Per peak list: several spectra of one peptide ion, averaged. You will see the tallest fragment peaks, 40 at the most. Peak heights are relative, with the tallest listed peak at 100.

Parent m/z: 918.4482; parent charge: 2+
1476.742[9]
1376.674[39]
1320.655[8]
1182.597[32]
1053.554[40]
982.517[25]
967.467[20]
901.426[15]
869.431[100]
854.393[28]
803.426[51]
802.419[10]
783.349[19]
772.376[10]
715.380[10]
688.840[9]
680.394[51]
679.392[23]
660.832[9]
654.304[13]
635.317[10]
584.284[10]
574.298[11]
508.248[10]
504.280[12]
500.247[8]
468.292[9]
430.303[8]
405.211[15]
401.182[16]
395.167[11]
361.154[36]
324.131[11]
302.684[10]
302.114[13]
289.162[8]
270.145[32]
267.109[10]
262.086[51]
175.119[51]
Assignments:
175.119  y1 +R
405.211  y3 +TE
504.280  y4 +V
635.317  y5 +M
772.376  y6 +H
869.431  y7 +P
982.517  y8 +L
1053.554  y9 +A
1182.597  y10 +E
1376.674  y12 +GH
688.840  y12 2+
262.086  b2 +TC(cam)
361.154  b3 +V
654.304  b6 +VGH
783.349  b7 +E
854.393  b8 +A
967.467  b9 +L
267.109  internal-HE
324.131  internal-GHE
395.167  internal-GHEA
Assignment: TC(cam)VVGHEALPHMVTER (99%)
Modifications: carbamidomethylation on C2; Chemical formula: C77H126N24O24S2; Monoisotopic mass: 1834.8818 Da; Order taken from the database: T1-C2, G5-H6, T14-E15

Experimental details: Sampled organism(s): Escherichia coli. Fragmentation: HCD.